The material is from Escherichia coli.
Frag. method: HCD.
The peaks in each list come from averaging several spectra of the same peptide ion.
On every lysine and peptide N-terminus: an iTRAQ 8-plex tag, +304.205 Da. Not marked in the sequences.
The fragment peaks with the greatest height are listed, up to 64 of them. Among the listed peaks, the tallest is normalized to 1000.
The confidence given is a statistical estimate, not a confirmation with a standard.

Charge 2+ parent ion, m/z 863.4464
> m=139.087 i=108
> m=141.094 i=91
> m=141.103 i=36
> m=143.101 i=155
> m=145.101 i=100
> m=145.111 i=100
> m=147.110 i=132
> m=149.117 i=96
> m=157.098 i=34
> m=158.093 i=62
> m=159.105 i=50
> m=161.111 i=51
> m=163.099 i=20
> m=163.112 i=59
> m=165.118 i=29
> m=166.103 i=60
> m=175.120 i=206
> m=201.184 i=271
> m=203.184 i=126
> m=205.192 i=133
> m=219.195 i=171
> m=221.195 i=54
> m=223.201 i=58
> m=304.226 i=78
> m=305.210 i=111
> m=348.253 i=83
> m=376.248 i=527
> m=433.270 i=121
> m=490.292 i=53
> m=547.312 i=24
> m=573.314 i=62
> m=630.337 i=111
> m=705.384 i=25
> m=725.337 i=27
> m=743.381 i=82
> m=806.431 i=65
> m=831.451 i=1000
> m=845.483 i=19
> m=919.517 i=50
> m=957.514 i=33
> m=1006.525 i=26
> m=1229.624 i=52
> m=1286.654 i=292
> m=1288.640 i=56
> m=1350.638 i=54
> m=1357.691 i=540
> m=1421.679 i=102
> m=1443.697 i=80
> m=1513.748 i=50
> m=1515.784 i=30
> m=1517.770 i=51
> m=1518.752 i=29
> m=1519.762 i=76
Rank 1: AGGGSATLSM[+15.9949]GQAAAR
Probability correct: 0.99
Other contenders: none
Mods: oxidation on M10
Species: Escherichia coli
Order taken from the database: S5-A6, S9-M10, G11-A15
Peaks accounted for: y1 at 175.120 | y6 at 573.314 | y15 at 1350.638 | b1 at 376.248 | b2 at 433.270 | b3 at 490.292 | b4 at 547.312 | b6 at 705.384 | b7 at 806.431 | b8 at 919.517 | y1-17 at 158.093 | y8-64 at 743.381 | y10-64 at 957.514 | y14-64 at 1229.624 | y15-64 at 1286.654 | a1 at 348.253 | parent-64^2 at 831.451 | whole tag at 305.210